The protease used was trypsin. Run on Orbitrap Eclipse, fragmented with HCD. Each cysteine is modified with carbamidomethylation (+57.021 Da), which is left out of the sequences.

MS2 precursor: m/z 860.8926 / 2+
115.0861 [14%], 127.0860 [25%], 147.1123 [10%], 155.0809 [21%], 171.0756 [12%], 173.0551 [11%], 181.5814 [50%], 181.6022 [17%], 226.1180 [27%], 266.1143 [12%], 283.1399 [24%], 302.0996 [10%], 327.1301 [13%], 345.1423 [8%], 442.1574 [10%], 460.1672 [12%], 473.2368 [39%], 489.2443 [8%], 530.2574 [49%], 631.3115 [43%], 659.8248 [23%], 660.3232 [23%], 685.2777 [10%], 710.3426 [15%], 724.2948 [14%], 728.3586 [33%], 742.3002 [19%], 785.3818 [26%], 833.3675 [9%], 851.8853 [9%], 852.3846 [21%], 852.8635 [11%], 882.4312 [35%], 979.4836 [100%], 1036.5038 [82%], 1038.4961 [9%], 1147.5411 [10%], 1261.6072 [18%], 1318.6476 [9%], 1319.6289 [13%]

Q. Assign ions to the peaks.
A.
* 147.1123 = y1 +K
* 473.2368 = y5
* 530.2574 = y6 +G
* 631.3115 = y7 +T
* 728.3586 = y8 +P
* 785.3818 = y9 +G
* 882.4312 = y10 +P
* 979.4836 = y11 +P
* 1036.5038 = y12 +G
* 1261.6072 = y14 +PQ
* 1318.6476 = y15 +G
* 659.8248 = y15 2+
* 710.3426 = y16 2+ +T
* 173.0551 = b2 +N[Deamidated]G
* 302.0996 = b3 +E
* 460.1672 = b5 +TG
* 685.2777 = b7 +PQ
* 742.3002 = b8 +G
* 1147.5411 = y13-NH3
* 442.1574 = b5-H2O
* 724.2948 = b8-H2O
* 851.8853 = p-H2O 2+
* 852.3846 = p-NH3 2+
* 127.0860 = int. GP-CO
* 155.0809 = int. GP
* 226.1180 = int. PQ
* 283.1399 = int. GPQ
* 327.1301 = int. PGGD
* 345.1423 = int. GETG
* 660.3232 = y15 2+ 13C

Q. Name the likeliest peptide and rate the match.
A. N[Deamidated]GETGPQGPPGPTGPGGDK
Conf.: near certain, 98%

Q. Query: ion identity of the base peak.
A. m/z 979.4836 is y11: the last 11 residues (PPGPTGPGGDK), charge 1+.

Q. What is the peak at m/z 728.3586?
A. The signal at m/z 728.3586 corresponds to y8, namely the last 8 residues (PTGPGGDK), charge 1+.

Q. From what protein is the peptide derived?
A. Collagen alpha-1(III) chain (COL3A1, P02461), residues 611 to 629.